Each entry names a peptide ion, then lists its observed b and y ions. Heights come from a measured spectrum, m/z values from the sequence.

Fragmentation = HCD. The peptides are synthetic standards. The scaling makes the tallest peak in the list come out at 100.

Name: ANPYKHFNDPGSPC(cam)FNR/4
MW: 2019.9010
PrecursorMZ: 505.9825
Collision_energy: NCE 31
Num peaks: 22
175.119 12 y1
218.619 2 y3(2+)
289.162 14 y2
347.160 100 y5(2+)
436.230 75 y3
446.203 2 b4
475.890 3 b13(3+)
486.738 2 b8(2+)
544.251 39 b9(2+)
574.298 3 b5
578.256 3 b15(3+)
592.778 3 b10(2+)
596.261 85 y4
621.289 29 b11(2+)
664.805 34 b12(2+)
693.314 67 y5
711.357 3 b6
713.331 4 b13(2+)
780.346 2 y6
858.426 2 b7
972.469 3 b8
1087.496 9 b9

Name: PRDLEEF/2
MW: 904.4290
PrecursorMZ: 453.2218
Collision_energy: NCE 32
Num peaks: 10
166.086 80 y1
241.640 6 b4(2+)
254.161 9 b2
306.161 15 b5(2+)
369.188 34 b3
370.682 8 b6(2+)
482.272 35 b4
611.315 100 b5
740.357 60 b6
808.384 2 y6

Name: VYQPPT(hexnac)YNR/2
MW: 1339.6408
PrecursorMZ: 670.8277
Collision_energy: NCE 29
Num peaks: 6
263.139 18 b2
391.198 15 b3
475.733 35 y6(2+)
853.405 8 y5
950.458 100 y6
1078.516 10 y7

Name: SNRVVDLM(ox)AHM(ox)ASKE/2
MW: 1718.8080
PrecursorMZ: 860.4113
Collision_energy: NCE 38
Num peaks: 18
202.082 7 b2
276.155 22 y2
358.183 18 b3
363.187 14 y3
392.719 3 b7(2+)
434.225 17 y4
457.252 6 b4
466.237 6 b8(2+)
570.285 31 b10(2+)
581.260 9 y5
643.803 10 b11(2+)
671.347 100 b6
679.321 3 b12(2+)
681.823 8 y12(2+)
784.431 21 b7
931.467 13 b8
1002.504 25 b9
1139.563 9 b10

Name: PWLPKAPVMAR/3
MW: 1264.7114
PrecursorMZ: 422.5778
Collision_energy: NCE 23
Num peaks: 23
175.119 2 y1
246.156 2 y2
284.139 25 b2
287.163 100 y5(2+)
311.689 9 b5(2+)
322.681 24 y6(2+)
347.208 24 b6(2+)
377.197 19 y3
386.729 3 y7(2+)
395.734 4 b7(2+)
397.223 21 b3
435.255 37 y8(2+)
445.268 4 b8(2+)
476.265 16 y4
491.797 41 y9(2+)
494.276 4 b4
573.318 57 y5
584.837 26 y10(2+)
622.371 7 b5
644.355 14 y6
693.408 18 b6
772.450 2 y7
869.503 5 y8

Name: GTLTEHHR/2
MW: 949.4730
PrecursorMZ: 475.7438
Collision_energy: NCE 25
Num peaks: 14
159.076 18 b2
175.119 33 y1
272.160 3 b3
312.178 36 y2
340.167 46 y5(2+)
373.208 10 b4
396.709 85 y6(2+)
447.233 26 y7(2+)
449.237 51 y3
578.279 44 y4
639.310 15 b6
679.327 100 y5
776.369 18 b7
792.411 33 y6